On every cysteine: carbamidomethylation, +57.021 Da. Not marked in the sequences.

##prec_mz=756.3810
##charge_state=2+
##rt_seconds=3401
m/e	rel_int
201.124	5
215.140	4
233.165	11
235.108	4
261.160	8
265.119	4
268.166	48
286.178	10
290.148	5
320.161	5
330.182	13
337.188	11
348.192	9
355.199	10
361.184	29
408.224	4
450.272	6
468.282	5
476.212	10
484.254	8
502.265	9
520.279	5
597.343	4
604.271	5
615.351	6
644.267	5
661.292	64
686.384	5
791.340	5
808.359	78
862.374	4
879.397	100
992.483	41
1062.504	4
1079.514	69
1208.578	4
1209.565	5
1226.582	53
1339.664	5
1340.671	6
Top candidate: ATIFSLAFGQDADR
Posterior probability: 0.99
PTMs: none; Formula: C67H102N18O22; Theoretical neutral mass: 1510.7416 Da; Precursor mass error: +3.9 ppm; Share of listed intensity explained: 91%; Backbone bonds with an ion: 11 of 13; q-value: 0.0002; From protein: Inter-alpha-trypsin inhibitor heavy chain H4-like isoform X1 (LOC113522488, A0A6J3CFW0); Protein positions: 541-554; Organism: Galleria mellonella; Precursor neutral mass: 1510.747 Da; Stretches of unproven order: A1-T2, D13-R14
Marked peaks: 201.124 -> internal SL, 215.140 -> internal TI, 233.165 -> internal IF-CO, 235.108 -> internal FS, 261.160 -> internal IF, 268.166 -> b3-H2O, 286.178 -> b3, 290.148 -> y2, 330.182 -> internal IFS-H2O, 348.192 -> internal IFS, 361.184 -> y3, 476.212 -> y4, 502.265 -> b5-H2O, 520.279 -> b5, 604.271 -> y5, 615.351 -> b6-H2O, 644.267 -> y6-NH3, 661.292 -> y6, 686.384 -> b7-H2O, 791.340 -> y7-NH3, 808.359 -> y7, 862.374 -> y8-NH3, 879.397 -> y8, 992.483 -> y9, 1079.514 -> y10, 1208.578 -> y11-H2O, 1209.565 -> y11-NH3, 1226.582 -> y11, 1339.664 -> y12, 1340.671 -> y12 M+1

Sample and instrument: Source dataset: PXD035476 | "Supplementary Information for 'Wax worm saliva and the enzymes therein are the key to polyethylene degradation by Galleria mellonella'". Sample from Galleria mellonella. Sample conditions: material: saliva; time: larva; medium: beeswax. Protein digestion was performed with trypsin. The mass spectrometer was Q Exactive HF.